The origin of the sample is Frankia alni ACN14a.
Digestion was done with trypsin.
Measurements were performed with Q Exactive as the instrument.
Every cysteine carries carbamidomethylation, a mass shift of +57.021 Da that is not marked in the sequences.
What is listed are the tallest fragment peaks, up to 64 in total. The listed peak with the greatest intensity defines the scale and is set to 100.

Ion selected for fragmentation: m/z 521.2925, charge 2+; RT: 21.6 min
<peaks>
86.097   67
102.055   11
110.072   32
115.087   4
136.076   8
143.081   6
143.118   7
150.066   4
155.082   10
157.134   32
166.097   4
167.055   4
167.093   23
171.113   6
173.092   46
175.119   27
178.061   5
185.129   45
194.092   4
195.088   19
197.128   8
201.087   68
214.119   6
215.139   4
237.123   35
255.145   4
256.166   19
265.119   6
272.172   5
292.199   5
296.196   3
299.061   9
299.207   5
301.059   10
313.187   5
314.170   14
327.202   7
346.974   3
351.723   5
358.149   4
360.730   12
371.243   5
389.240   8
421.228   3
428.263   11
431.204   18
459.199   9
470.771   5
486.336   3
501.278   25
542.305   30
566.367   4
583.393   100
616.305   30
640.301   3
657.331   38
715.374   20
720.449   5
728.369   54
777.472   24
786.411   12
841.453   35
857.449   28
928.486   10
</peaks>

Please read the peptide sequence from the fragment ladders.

A neutral mass of 1040.570 Da follows from the precursor at m/z 521.2925 with charge 2+.

Beginning at water plus a proton (19.018), read the y ions from the C-terminus:
y1 175.119: +156.101 = R
y2 272.172: +97.053 = P
y? 501.278: +229.106 = maybe Q + T; order not shown
y? 616.305: +115.027 = D
y? 715.374: +99.069 = V
y? 786.411: +71.037 = A
y? 857.449: +71.038 = A
y? 928.486: +71.037 = A
Intact peptide (MH+) less the final y ion: 113.09 = L/I

b ladder, read from the N-terminal end, beginning with a proton (1.007):
b2 185.129: +184.122 = maybe A + L/I; order not shown
b3 256.166: +71.037 = A
b4 327.202: +71.036 = A

From these steps alone: LAAAVD<gap 229.106>PR. L is written for L/I.

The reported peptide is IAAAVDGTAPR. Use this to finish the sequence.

229.106: GTA, 229.106 by calculation
The peptide's calculated mass is 1040.561 Da.

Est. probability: 90%
Ion assignments: imm L/I 86.097, a2 157.134, y1 175.119, b2 185.129, int AAA 214.119, y2-NH3 255.145, b3 256.166, y2 272.172, a4 299.207, int AAAV 313.187, b4 327.202, y5 501.278, y6 616.305, y7 715.374, y8 786.411, y9 857.449, y10 928.486